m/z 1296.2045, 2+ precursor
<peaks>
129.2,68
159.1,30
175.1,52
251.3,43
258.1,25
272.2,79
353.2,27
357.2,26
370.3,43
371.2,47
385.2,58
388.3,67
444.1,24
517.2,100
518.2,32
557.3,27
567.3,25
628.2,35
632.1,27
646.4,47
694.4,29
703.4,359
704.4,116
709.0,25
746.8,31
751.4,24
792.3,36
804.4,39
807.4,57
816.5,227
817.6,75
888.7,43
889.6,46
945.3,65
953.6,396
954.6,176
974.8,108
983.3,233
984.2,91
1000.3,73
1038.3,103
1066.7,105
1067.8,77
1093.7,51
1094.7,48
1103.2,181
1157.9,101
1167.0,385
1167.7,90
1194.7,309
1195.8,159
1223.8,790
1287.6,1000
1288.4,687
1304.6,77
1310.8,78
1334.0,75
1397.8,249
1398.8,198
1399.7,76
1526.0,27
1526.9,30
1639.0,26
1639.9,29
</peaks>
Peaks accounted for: {"1287.6": "p-H2O 2+", "953.6": "y8", "1167.0": "b20 2+", "703.4": "y6", "1194.7": "y10", "1397.8": "b12", "983.3": "y16 2+", "816.5": "y7", "1398.8": "b12 13C", "954.6": "y8 13C", "1195.8": "y10 13C", "704.4": "y6 13C", "1066.7": "y9", "1038.3": "b18 2+", "1157.9": "b20-H2O 2+", "517.2": "y4", "272.2": "b3", "1067.8": "y9 13C", "817.6": "y7 13C", "129.2": "y1-H2O", "388.3": "y3", "385.2": "b4", "646.4": "y5", "370.3": "y3-H2O", "518.2": "y4 13C", "1526.9": "b13 13C", "159.1": "b2", "1639.9": "b14 13C", "1526.0": "b13", "1639.0": "b14"}
Hits:
1. SALIIEQRELEDKIHLGEEQLK | 99%
Formula: C113H191N31O38; Calculated monoisotopic mass: 2590.3966 Da; Precursor mass error: -0.8 ppm; Backbone bonds with an ion: 13 of 21; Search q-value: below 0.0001; Protein: Protein Shroom2 (Shroom2, A2ALU4); Residues: 1448-1469; Order not fixed by the main ion series: S1-A2, I5-E6, Q7-D12, L21-K22

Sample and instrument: The sample was obtained from Mus musculus. Conditions of this sample: strain: TX1072 female embryonic stem cell line or derived clone; material: embryonic stem cell nuclear extract; extract: anti-FLAG immunoprecipitation, on-bead digest. Protease used: trypsin. Peptides were fragmented with HCD and the spectra were recorded on Orbitrap Fusion. Fragment masses are of low resolution, good to about 0.5 m/z.